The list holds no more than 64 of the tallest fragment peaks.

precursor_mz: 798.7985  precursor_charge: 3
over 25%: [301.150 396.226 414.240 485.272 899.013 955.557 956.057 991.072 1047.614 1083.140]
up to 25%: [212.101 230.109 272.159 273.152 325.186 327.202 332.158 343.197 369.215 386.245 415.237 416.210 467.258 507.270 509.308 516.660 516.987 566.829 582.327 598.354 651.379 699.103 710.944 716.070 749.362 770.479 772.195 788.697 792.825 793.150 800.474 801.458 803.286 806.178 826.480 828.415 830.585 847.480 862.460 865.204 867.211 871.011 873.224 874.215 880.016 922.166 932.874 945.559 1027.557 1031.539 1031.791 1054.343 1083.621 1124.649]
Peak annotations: b3-H2O (212.101), b3 (230.109), internal-SLA (272.159), b4 (301.150), internal-AALA (327.202), internal-SAAL (343.197), b5-H2O (396.226), b5 (414.240), b6-H2O (467.258), b6 (485.272), b7 (598.354), y7 (801.458), y17++ (899.013), y18++ (955.557), y18++ M+1 (956.057), y19++ (991.072), y9 (1027.557), y20++ (1047.614), y21++ (1083.140), b23++ (1124.649)
Interpretation: ASAALALGSSLALKLPETRGQVLQ (90%)
Modifications: none
Calculated monoisotopic mass: 2393.3642 Da
Precursor error: +3.9 ppm
Organism: Mus musculus
Residues whose order the peaks leave open: A1-A3, G8-L15, P16-E17, T18-L23

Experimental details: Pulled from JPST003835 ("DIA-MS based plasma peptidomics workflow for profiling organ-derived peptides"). Organism(s): Mus musculus. The study builds a DIA-MS peptidomics workflow for mouse plasma, using organ-derived peptides to make empirical spectral libraries. Peptide extracts from plasma and eleven organs were acquired by DDA and DIA, used to build libraries, and then applied to plasma DIA data. Sample conditions: material: cerebellum; extract: endogenous peptide extract. There was no protease digestion in this experiment. Analysis was carried out on timsTOF HT.